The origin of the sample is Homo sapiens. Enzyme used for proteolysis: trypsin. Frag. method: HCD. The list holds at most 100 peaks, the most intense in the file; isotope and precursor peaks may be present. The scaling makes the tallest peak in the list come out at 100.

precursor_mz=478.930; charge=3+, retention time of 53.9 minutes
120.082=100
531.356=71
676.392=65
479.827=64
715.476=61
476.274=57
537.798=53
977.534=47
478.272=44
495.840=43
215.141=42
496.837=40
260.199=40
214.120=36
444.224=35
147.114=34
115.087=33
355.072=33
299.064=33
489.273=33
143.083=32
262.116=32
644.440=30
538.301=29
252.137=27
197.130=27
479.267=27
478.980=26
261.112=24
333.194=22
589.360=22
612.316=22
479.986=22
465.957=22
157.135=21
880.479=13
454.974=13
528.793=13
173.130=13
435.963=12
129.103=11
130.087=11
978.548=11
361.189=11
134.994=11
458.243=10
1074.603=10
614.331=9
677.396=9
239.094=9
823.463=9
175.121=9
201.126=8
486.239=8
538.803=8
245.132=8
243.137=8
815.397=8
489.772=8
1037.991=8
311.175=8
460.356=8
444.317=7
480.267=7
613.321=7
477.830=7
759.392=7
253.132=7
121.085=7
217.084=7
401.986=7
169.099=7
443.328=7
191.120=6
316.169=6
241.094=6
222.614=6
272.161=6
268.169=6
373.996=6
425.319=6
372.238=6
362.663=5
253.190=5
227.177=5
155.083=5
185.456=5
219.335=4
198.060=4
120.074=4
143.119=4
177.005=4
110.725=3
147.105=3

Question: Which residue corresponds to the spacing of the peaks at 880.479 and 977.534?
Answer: With a residue mass of 97.053, proline (P) matches the gap of 97.055.

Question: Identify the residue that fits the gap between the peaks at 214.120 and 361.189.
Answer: The gap is 147.069, which matches phenylalanine (F), residue mass 147.068.

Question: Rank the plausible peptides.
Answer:
#1 AAAFPPGFSISEIK | 0.99

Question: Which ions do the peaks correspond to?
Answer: imm(F) at 120.082, y_6 at 676.392, y_4 at 476.274, y_10^2 at 537.798, y_9 at 977.534, int EI-CO at 215.141, y_2 at 260.199, b_3 at 214.120, y_1 at 147.114, a_2 at 115.087, y_9^2 at 489.273, b_2 at 143.083, y_10^2 13C at 538.301, int PPG at 252.137, a_4 at 333.194, y_5 at 589.360, b_7 at 612.316, y_8 at 880.479, y_10-H2O^2 at 528.793, int SI-CO at 173.130, y_1-H2O at 129.103, y_1-NH3 at 130.087, b_4 at 361.189, b_5 at 458.243, y_10 at 1074.603, y_6 13C at 677.396, y_7 at 823.463, int SI at 201.126, int PPGFS at 486.239, y_10^2 13C2 at 538.803, int FP at 245.132, int EI at 243.137, y_9^2 13C at 489.772, b_7 13C at 613.321, b_8 at 759.392, imm(F) 13C at 121.085, int SE at 217.084, int AFP at 316.169, int PG at 155.083

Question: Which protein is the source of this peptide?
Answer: Ribosome production factor 1 (RPF1, Q9H9Y2), residues 45 to 58.

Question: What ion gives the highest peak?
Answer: It is imm(F) at m/z 120.082: the immonium ion of phenylalanine.